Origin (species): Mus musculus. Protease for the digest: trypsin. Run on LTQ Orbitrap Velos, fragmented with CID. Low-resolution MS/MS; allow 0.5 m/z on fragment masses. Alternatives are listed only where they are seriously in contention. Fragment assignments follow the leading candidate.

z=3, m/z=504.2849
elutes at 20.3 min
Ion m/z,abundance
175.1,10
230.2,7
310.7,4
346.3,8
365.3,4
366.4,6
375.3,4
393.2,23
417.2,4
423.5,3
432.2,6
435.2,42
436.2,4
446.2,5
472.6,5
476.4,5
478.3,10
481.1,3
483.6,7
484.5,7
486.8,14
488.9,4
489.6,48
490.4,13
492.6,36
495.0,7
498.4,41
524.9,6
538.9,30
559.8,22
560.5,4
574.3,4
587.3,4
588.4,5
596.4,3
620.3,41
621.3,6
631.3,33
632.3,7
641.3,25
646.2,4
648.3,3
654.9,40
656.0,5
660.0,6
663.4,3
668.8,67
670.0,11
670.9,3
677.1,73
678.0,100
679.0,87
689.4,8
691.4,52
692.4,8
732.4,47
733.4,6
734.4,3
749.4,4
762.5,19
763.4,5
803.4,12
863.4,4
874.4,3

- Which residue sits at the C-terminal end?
  Arginine, written R.

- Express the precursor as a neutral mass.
  Using (m/z − 1.00728) × 3, the mass is 1509.833 Da.

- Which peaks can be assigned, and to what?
  y1 = 175.1, a1 = 365.3, y6++ = 375.3, b1 = 393.2, y3-H2O = 417.2, b6++ = 432.2, y3 = 435.2, y3 M+1 = 436.2, y8++ = 446.2, a2 = 478.3, parent-H2O+++ = 498.4, b8++ = 538.9, y10++ = 559.8, y4-NH3 = 574.3, b3 = 620.3, b3 M+1 = 621.3, y5 = 648.3, a4 = 663.4, b10++ = 668.8, b4 = 691.4, b4 M+1 = 692.4, y6 = 749.4, b5 = 762.5, b5 M+1 = 763.4, y7-NH3 = 803.4, b6 = 863.4

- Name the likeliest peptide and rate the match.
  1. (+229.16)-YLNAATGRPYR: firm